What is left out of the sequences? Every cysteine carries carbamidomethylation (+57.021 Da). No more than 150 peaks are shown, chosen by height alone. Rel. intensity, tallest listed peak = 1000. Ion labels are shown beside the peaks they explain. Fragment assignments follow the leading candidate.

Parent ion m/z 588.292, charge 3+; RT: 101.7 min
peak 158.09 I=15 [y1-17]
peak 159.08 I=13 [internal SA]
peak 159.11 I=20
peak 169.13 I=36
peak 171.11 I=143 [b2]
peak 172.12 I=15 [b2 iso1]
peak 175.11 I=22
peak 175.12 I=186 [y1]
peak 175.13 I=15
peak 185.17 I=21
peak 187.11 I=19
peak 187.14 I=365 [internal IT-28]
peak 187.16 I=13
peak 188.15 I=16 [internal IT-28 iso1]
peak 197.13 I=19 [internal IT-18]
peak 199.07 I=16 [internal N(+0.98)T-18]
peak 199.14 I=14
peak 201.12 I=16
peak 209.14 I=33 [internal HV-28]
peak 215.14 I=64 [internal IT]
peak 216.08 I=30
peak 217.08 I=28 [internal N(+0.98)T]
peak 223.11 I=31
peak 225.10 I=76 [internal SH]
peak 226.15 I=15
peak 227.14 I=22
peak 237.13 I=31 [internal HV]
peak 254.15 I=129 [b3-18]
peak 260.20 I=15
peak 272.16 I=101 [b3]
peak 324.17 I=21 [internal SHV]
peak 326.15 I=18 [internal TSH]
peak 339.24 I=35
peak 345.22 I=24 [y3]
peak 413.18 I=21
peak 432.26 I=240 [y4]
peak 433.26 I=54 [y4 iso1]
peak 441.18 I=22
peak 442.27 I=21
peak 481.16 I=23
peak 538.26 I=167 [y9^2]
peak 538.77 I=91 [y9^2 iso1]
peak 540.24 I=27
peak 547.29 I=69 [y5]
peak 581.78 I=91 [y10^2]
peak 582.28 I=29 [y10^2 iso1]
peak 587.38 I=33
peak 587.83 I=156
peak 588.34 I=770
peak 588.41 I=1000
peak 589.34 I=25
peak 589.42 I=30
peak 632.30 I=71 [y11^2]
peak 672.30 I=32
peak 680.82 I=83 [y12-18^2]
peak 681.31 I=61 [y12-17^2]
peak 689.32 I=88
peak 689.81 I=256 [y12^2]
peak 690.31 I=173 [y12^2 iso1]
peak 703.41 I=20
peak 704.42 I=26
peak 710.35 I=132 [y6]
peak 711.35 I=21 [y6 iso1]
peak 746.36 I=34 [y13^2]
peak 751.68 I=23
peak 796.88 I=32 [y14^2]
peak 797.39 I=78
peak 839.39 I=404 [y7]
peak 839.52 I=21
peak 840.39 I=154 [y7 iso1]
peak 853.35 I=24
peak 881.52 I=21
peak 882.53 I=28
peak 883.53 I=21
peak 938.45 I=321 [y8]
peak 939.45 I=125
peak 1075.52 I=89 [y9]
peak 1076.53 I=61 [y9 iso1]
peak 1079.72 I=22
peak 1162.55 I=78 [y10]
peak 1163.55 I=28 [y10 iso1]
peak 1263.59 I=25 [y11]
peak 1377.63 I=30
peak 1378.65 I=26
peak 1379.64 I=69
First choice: GITIN(+0.98)TSHVEYDSAVR
Assignment confidence: 95%
Close rivals: n/a
Calculated monoisotopic mass: 1761.8533 Da | Share of listed intensity explained: 57% | Backbone bonds with an ion: 13 of 15 | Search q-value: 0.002 | Protein: Elongation factor Tu (tufA, P09591) | Protein positions: 60-75 | Neutral mass: 1761.854 Da | Order taken from the database: G1-I2, A14-V15

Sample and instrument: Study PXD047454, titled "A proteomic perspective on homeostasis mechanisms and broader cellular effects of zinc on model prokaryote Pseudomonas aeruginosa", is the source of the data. Organism(s): Pseudomonas aeruginosa PAO1. Conditions of this sample: material: cells; medium: M9 minimal medium; time: 16 h (mid-log phase). Cleaved with trypsin. Tandem mass spectra were obtained on Q Exactive.